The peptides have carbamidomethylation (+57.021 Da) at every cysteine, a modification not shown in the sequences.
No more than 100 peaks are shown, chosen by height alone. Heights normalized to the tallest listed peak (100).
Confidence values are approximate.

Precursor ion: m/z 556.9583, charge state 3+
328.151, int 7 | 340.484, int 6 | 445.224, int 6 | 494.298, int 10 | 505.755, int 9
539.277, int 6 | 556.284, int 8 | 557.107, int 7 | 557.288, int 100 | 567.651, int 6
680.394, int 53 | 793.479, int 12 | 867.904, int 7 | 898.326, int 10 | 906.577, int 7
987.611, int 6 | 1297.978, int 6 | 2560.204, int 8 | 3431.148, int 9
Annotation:
494.298,y4
680.394,y6 +SV
793.479,y7 +L
906.577,y8 +L
Sequence: DNNFGSQLLSVSFIK (fairly high)
Elemental formula: C75H117N19O24
Calculated monoisotopic mass: 1667.8519 Da
Bond coverage: 4 of 14
Observed mass: 1667.853 Da
Order not fixed by the main ion series: D1-Q7, S10-V11, S12-K15

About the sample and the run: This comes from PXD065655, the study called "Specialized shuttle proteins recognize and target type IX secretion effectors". The sample was prepared from Flavobacterium johnsoniae. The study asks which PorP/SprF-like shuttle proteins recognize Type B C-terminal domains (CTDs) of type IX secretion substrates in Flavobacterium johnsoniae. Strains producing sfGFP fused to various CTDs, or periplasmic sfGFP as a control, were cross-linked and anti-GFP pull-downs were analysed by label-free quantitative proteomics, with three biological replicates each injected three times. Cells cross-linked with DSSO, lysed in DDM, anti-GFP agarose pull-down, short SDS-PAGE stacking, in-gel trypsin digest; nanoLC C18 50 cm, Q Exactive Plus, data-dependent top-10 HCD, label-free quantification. Protein digestion was performed with trypsin. MS used: Q Exactive Plus. These are deconvoluted peaks, so an ion of higher charge, the precursor included, can appear at its 1+ m/z.